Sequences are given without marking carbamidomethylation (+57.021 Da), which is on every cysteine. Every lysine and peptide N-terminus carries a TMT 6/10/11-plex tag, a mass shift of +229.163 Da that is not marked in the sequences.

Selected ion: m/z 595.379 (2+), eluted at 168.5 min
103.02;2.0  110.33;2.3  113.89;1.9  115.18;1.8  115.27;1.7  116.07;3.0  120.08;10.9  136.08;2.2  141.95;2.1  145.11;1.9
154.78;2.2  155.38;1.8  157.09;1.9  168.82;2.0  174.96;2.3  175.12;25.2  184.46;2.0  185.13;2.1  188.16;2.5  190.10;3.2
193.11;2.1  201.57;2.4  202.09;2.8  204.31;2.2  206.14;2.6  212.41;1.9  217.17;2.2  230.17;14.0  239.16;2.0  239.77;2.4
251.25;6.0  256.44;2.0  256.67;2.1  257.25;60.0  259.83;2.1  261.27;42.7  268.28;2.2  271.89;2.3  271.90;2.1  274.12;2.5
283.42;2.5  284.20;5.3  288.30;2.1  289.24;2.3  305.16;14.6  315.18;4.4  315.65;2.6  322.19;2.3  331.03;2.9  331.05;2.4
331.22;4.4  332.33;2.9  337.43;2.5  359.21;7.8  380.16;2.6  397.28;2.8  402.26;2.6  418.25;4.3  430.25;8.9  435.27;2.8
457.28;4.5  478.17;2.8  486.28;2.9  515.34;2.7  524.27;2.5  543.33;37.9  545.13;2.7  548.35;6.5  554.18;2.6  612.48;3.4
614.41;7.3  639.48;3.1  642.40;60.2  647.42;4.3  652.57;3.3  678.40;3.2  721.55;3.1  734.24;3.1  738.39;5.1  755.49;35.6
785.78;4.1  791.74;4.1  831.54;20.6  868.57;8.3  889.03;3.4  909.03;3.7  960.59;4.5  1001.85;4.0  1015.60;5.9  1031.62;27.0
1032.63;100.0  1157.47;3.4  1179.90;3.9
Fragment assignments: [(175.12, "y1 +R"), (322.19, "y2 +F"), (435.27, "y3 +L"), (548.35, "y4 +I"), (647.42, "y5 +V"), (831.54, "y7 +AL"), (359.21, "b1 +E"), (430.25, "b2 +A"), (543.33, "b3 +L"), (642.40, "b4 +V"), (755.49, "b5 +I"), (868.57, "b6 +L"), (305.16, "y2-NH3"), (418.25, "y3-NH3"), (331.22, "a1"), (402.26, "a2"), (515.34, "a3"), (614.41, "a4"), (284.20, "internal ALV"), (397.28, "internal ALVI"), (120.08, "Imm-F"), (230.17, "intact tag")]
Proposed sequence: EALVILFR
Est. probability: 99%
Not ruled out: none
Modified residues: only the fixed ones
Formula: C54[13C]4H97N12[15N]O13
Monoisotopic mass: 1188.7433 Da
Backbone bonds with an ion: 7 of 7
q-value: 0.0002
Organism: Mytilus galloprovincialis

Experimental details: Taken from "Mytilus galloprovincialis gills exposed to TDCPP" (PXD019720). The sample comes from Mytilus galloprovincialis. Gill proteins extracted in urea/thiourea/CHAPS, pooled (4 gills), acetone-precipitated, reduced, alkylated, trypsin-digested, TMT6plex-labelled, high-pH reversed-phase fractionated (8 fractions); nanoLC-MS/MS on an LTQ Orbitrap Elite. The sample was digested using trypsin. Instrument of acquisition: LTQ Orbitrap Elite.